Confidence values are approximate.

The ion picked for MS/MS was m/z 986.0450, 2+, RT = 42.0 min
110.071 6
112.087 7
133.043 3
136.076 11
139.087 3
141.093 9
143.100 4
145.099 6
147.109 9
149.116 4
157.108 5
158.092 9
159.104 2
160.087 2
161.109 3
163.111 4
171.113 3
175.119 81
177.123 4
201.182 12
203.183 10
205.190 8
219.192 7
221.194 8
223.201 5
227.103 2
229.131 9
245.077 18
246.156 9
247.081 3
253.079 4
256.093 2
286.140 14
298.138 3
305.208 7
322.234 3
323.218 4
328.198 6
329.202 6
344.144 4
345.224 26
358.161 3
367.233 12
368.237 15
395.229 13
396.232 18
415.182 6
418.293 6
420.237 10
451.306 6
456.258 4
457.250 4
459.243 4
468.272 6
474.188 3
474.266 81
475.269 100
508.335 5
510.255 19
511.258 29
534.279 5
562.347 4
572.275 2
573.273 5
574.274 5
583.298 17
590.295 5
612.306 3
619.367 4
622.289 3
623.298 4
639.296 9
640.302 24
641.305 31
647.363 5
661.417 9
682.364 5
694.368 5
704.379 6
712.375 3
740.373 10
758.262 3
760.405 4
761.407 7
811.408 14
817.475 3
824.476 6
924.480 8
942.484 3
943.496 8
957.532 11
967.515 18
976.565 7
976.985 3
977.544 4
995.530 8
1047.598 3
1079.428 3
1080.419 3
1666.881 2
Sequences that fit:
1. [iTRAQ8plex]-YDVEIAPEIEGK[iTRAQ8plex] [very likely]
Formula: C75[13C]14H143N19[15N]2O28
Calculated mass: 1970.0822 Da
Explained intensity: 10%
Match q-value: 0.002
Protein match: Uncharacterized protein (C7M84_002112, A0A423TRW1)
Protein positions: 188-199
Organism: Penaeus vannamei
Residues the ladder does not order: P7-E10, G11-K12
Ion assignments: 508.335 [y_2], 976.565 [y_6], 1047.598 [y_7], 468.272 [b_1], 583.298 [b_2], 682.364 [b_3], 811.408 [b_4], 924.480 [b_5], 995.530 [b_6], 619.367 [y_3-H2O], 136.076 [immonium Y], 305.208 [cleaved tag]

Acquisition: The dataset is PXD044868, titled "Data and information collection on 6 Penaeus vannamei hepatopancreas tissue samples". Derived from Penaeus vannamei. Sample conditions: material: hepatopancreas; treatment: white spot syndrome virus infection; time: 12 h post infection. Proteins were cut into peptides with trypsin. MS/MS acquired on Q Exactive HF.